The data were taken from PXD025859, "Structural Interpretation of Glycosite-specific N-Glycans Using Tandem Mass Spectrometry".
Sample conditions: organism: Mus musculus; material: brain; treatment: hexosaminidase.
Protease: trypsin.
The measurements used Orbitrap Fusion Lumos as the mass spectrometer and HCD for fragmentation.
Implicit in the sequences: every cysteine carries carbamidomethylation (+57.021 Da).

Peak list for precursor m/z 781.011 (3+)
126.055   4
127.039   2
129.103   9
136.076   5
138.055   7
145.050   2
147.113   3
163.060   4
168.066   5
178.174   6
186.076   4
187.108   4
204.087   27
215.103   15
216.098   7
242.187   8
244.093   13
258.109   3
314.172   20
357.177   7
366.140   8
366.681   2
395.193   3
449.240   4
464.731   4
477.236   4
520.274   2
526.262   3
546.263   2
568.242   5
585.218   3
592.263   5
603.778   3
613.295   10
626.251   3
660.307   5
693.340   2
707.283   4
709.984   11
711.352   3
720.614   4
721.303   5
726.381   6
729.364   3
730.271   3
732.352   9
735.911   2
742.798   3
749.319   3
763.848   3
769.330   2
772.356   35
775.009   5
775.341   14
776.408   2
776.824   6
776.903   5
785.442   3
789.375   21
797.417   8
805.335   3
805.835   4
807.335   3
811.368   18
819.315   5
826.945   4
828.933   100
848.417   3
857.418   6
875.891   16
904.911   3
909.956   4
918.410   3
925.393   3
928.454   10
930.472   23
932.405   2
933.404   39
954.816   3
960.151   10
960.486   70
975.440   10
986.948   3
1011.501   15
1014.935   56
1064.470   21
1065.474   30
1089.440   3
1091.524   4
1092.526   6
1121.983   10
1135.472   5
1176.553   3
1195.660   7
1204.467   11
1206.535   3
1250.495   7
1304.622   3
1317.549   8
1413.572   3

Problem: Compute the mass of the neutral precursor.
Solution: 2340.011 Da, found by subtracting 1.00728 from the m/z and multiplying the difference by 3.

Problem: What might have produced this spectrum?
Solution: EHTFTIQAYDCGEGPDGTNTK
Certainty: secure
Competing matches: -

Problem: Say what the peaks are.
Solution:
y1-18: 129.103
imm Y: 136.076
y1: 147.113
GEG internal: 244.093
y7^2: 366.681
y8^2: 395.193
b8^2: 464.731
y5: 520.274
b9^2: 546.263
y11^2: 568.242
b10^2: 603.778
y13^2: 707.283
b6-18: 711.352
b6: 729.364
y7: 732.352
y14^2: 742.798
y8-17: 772.356
precursor-18^3: 775.009
precursor-17^3: 775.341
b13^2: 776.824
y8: 789.375
b14^2: 805.335
b14^2 13C: 805.835
b7: 857.418
y9: 918.410
b8: 928.454
y10: 975.440
b20-17^2: 1089.440
b9: 1091.524
y11: 1135.472
b10: 1206.535
y12: 1250.495
y13: 1413.572
Probably co-isolated: QEQDTYALSSYTR (2+), giving b2 258.109, y4 526.262, y5 613.295, y6 726.381, y7 797.417, y8 960.486, y10 1176.553, y11 1304.622